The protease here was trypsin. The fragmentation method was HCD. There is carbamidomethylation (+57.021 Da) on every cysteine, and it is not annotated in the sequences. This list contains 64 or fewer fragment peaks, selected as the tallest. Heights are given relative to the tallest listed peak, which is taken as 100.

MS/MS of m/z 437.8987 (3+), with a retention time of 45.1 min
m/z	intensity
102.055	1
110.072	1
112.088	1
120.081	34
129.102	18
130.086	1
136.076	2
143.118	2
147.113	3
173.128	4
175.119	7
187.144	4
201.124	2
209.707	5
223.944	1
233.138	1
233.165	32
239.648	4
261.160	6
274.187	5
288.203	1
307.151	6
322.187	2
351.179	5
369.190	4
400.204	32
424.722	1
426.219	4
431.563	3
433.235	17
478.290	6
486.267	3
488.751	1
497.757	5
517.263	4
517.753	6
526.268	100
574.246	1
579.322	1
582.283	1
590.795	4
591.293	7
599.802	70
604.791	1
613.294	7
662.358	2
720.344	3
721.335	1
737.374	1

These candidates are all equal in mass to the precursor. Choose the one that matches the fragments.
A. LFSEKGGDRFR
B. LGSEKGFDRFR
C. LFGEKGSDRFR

LFGEKGSDRFR, choice C.

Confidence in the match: very high
Peak assignments:
m/z 102.055: imm(E)
m/z 112.088: imm(R-NH3)
m/z 120.081: imm(F)
m/z 175.119: y1
m/z 233.165: a2
m/z 239.648: y3(2+)
m/z 261.160: b2
m/z 322.187: y2
m/z 351.179: y9(3+)
m/z 369.190: y6(2+)
m/z 400.204: y10(3+)
m/z 424.722: y7-NH3(2+)
m/z 433.235: y7(2+)
m/z 478.290: y3
m/z 488.751: y8-H2O(2+)
m/z 497.757: y8(2+)
m/z 517.263: y9-H2O(2+)
m/z 517.753: y9-NH3(2+)
m/z 526.268: y9(2+)
m/z 590.795: y10-H2O(2+)
m/z 591.293: y10-NH3(2+)
m/z 599.802: y10(2+)
m/z 720.344: y6-NH3
m/z 737.374: y6